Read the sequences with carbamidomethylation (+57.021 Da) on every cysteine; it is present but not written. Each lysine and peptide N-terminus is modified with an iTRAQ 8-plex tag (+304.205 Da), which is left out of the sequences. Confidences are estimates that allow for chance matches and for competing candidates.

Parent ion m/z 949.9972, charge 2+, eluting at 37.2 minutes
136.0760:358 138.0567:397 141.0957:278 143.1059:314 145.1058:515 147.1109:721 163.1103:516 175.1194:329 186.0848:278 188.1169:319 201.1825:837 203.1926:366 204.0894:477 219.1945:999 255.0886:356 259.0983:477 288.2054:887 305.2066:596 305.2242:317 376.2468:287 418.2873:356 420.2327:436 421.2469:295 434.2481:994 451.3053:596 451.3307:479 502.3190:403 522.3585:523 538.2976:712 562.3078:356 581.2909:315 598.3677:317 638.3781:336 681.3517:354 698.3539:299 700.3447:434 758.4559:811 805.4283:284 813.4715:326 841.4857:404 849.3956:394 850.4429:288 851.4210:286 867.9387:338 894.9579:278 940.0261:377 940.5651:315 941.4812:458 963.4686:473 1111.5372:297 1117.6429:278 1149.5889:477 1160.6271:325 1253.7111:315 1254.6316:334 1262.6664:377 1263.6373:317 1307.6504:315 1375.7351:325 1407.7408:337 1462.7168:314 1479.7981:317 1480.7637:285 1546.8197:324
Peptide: DNFTSLEQVTTALR [probable]
PTMs: only the fixed ones
Precursor mass error: -13.3 ppm
Share of listed intensity explained: 14%
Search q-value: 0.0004
Observed mass: 1897.980 Da
Order taken from the database: N2-F3, S5-E7, Q8-A12
Ions assigned: 175.1194 (y1); 288.2054 (y2); 420.2327 (b1); 681.3517 (b3); 851.4210 (b5-H2O); 941.4812 (p-NH3^2); 1111.5372 (b7); 1117.6429 (y10); 1479.7981 (y13)

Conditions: The sample originates from Arachis hypogaea. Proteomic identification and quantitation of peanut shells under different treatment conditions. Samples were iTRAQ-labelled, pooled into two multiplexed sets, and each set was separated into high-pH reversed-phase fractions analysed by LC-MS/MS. Conditions of this sample: run type: fraction series; material: shell; extract: high-pH reversed-phase peptide fraction; itraq channels: mixed treatment conditions. The protease used was trypsin. Which instrument? TripleTOF 5600.